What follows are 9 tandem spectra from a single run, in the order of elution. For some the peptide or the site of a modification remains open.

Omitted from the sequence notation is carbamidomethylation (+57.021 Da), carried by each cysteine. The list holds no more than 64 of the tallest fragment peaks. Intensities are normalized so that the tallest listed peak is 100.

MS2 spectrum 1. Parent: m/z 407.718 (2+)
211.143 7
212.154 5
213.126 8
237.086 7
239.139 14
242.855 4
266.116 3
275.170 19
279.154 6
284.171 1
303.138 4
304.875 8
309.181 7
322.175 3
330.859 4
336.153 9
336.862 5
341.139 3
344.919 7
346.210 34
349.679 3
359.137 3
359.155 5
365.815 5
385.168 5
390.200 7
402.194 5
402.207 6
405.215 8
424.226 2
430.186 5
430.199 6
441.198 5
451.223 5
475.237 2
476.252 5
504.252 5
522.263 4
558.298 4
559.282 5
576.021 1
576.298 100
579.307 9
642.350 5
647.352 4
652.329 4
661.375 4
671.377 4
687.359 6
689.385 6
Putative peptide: unidentified

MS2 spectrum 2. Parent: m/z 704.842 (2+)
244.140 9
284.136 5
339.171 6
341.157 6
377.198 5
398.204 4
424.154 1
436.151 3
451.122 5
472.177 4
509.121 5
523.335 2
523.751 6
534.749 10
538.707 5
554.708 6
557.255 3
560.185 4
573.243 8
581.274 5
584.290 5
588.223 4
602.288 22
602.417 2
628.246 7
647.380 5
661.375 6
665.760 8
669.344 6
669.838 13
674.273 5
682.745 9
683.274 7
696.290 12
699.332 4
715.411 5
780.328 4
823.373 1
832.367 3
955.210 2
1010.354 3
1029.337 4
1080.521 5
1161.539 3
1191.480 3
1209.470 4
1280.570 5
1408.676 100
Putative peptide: not identified

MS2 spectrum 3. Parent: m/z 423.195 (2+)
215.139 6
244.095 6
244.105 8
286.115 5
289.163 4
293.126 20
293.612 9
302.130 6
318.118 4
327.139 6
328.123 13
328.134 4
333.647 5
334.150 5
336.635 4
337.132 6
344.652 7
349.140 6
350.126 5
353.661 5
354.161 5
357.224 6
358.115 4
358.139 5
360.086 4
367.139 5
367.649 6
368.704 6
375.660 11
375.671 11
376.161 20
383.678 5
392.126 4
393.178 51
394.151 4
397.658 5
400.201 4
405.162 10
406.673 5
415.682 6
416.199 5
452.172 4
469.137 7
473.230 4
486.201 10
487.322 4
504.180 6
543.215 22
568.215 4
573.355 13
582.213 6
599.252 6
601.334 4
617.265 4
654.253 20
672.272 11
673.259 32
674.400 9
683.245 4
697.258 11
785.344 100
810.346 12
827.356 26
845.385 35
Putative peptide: not identified

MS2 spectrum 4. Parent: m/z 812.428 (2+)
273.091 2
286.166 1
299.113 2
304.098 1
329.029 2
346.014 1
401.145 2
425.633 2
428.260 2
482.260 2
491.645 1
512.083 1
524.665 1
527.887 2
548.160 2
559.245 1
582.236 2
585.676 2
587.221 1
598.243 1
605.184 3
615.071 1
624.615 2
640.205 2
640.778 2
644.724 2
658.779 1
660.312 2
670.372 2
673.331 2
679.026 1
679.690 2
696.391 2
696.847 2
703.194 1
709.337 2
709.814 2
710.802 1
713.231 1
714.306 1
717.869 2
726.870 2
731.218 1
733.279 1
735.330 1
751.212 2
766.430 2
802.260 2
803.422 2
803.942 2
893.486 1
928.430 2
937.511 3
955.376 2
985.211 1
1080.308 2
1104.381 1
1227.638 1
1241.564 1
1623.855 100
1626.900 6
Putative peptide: none found

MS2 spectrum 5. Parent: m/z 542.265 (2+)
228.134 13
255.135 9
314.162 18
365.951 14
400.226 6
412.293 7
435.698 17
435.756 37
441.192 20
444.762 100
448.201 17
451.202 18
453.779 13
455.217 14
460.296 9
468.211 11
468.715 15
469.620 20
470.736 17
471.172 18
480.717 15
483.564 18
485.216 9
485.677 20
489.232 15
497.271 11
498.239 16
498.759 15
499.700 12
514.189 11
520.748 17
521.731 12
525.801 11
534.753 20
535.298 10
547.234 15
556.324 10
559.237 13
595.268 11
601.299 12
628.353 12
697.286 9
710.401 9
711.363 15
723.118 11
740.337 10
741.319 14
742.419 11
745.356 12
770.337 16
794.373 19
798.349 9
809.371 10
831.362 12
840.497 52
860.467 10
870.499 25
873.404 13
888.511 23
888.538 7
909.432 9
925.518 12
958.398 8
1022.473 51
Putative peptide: none found

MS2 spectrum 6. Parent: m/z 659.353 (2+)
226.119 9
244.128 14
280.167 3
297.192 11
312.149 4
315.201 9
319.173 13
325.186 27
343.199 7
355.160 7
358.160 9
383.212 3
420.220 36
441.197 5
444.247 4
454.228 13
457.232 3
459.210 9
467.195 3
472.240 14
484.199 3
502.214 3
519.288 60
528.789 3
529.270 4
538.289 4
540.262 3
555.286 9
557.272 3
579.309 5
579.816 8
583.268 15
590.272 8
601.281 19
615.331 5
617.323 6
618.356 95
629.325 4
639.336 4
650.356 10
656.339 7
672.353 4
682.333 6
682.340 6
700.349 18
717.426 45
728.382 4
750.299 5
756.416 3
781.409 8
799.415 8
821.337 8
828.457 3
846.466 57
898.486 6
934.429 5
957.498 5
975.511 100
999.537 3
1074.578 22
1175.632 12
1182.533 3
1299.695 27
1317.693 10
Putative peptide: no peptide assigned

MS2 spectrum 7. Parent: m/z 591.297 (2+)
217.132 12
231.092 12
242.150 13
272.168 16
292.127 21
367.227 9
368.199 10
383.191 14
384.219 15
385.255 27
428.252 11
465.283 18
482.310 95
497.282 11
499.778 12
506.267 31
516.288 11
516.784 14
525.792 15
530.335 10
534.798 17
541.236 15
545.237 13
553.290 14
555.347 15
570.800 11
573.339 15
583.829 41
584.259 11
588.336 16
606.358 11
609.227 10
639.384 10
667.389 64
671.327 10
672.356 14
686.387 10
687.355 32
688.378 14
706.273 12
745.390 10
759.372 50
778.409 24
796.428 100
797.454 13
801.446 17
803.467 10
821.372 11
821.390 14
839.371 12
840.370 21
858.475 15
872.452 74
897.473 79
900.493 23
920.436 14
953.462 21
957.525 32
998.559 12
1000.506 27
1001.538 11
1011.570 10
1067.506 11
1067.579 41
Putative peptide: unassigned
A peptide near this m/z would explain some peaks: LGLTEGQPLPR, 2+, precursor 590.84. Ions: 385.26 is y3, 482.31 is y4, 667.39 is y6, 796.43 is y7, 897.47 is y8, 1067.58 is y10

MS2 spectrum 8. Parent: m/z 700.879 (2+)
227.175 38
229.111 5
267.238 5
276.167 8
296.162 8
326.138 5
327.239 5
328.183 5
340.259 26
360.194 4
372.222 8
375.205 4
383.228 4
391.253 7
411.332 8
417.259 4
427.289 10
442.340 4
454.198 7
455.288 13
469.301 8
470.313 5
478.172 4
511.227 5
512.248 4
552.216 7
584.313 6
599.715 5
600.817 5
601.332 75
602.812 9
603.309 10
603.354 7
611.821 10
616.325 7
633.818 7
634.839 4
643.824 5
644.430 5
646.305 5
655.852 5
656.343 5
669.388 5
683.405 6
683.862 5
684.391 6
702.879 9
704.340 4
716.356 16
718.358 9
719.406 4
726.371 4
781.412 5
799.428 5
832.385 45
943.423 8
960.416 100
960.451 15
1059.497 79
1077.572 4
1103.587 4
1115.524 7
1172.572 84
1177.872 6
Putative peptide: unknown
A peptide near this m/z would explain some peaks: ILLVEDDPDLTR, 2+, precursor 699.88. Ions: 227.18 is b2, 276.17 is y2, 340.26 is b3, 601.33 is y5, 716.36 is y6, 1059.50 is y9, 1172.57 is y10

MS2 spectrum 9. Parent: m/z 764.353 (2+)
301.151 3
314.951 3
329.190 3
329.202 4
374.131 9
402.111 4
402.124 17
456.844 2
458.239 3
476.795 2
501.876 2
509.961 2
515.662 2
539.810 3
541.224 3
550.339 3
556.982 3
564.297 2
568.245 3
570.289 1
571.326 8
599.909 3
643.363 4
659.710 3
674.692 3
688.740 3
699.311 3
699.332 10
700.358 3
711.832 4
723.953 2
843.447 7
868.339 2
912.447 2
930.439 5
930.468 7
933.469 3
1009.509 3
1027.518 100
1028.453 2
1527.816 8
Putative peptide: unknown

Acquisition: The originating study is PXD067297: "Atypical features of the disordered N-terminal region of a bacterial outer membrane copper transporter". The sample was sourced from Caulobacter vibrioides NA1000. Digestion of the proteins employed trypsin. The instrument in this experiment was timsTOF Pro.